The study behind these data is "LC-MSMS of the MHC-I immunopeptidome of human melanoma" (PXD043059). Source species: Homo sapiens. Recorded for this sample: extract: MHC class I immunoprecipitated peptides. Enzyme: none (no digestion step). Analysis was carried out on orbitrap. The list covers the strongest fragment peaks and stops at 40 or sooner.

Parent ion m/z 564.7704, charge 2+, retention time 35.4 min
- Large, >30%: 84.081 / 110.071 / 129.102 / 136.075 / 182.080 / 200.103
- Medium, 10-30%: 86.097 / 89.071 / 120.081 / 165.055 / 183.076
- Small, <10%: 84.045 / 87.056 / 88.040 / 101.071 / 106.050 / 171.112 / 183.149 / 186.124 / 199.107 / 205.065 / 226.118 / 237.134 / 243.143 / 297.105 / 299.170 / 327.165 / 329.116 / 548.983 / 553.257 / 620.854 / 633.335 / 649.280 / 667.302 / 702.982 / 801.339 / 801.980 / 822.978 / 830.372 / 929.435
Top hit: AQVYNKQDY (confidence 99%)
Chemical formula: C50H73N13O17; Calculated monoisotopic mass: 1127.5247 Da; Precursor error: +1.3 ppm; Backbone bonds with an ion: 6 of 8; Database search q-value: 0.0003; Protein match: Phosphatidylinositol 4-phosphate 3-kinase C2 domain-containing subunit alpha (PIK3C2A, O00443); Residues: 65-73; Organism: Homo sapiens; Neutral mass: 1127.526 Da; Order taken from the database: A1-Q2, K6-Q7
Fragment assignments:
182.080 → y(1)
297.105 → y(2)
553.257 → y(4)
667.302 → y(5)
830.372 → y(6)
929.435 → y(7)
200.103 → b(2)
299.170 → b(3)
183.076 → b(2)-17
84.045 → imm. Q-17
84.081 → imm. K-17
87.056 → imm. N
88.040 → imm. D
101.071 → imm. Q
136.075 → imm. Y